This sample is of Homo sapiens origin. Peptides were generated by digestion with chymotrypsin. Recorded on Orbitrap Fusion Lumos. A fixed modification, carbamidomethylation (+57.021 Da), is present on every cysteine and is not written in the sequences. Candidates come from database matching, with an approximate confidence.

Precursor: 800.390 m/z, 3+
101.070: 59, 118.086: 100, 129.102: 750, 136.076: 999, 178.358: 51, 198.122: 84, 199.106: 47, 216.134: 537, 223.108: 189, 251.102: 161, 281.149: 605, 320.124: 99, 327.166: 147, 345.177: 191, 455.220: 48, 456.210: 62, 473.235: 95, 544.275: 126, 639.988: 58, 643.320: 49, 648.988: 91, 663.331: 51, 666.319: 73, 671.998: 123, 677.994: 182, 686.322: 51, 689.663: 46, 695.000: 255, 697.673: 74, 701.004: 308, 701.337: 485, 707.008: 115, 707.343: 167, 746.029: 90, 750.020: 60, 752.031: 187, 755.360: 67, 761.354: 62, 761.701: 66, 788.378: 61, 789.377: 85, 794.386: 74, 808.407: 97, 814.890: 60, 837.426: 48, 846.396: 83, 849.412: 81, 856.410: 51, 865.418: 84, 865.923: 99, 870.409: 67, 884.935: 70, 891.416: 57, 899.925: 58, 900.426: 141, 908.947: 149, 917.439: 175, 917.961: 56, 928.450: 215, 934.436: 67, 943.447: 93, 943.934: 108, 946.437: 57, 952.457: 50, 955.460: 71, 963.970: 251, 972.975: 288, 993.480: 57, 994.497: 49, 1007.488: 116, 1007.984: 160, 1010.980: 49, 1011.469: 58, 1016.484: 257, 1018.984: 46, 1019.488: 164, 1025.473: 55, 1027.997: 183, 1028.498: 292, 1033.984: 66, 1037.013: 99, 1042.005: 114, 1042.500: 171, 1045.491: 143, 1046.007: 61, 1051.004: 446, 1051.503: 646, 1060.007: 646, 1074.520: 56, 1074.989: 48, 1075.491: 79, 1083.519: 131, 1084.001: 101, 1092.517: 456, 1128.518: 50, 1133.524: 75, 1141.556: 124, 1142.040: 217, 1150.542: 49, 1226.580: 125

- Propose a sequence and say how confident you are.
  SKEQASASGAQKGRTQGGSQSSYV (confidence 0.99)

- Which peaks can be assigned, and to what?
  101.070: immonium Q | 118.086: y1+ | 136.076: immonium Y | 198.122: b2-H2O+ | 199.106: b2-NH3+ | 216.134: b2+ | 223.108: internal-SY-CO | 251.102: internal-SY | 281.149: y2+ | 327.166: b3-H2O+ | 345.177: b3+ | 455.220: y4+ | 456.210: b4-NH3+ | 473.235: b4+ | 544.275: b5+ | 789.377: b8+ | 794.386: prec-H2O+++ | 808.407: b16++ | 846.396: b9+ | 849.412: y17++ | 865.418: b18++ | 865.923: b18++ M+1 | 884.935: y18++ | 900.426: b19-NH3++ | 908.947: b19++ | 917.439: b10+ | 928.450: y19++ | 955.460: y20-NH3++ | 963.970: y20++ | 972.975: b20++ | 1007.488: b21-H2O++ | 1007.984: b21-NH3++ | 1016.484: b21++ | 1018.984: y21-H2O++ | 1019.488: y21-NH3++ | 1027.997: y21++ | 1028.498: y21++ M+1 | 1045.491: b11+ | 1051.004: b22-H2O++ | 1051.503: b22-NH3++ | 1060.007: b22++ | 1083.519: y22-H2O++ | 1084.001: y22-NH3++ | 1092.517: y22++ | 1141.556: b23++ | 1226.580: y12+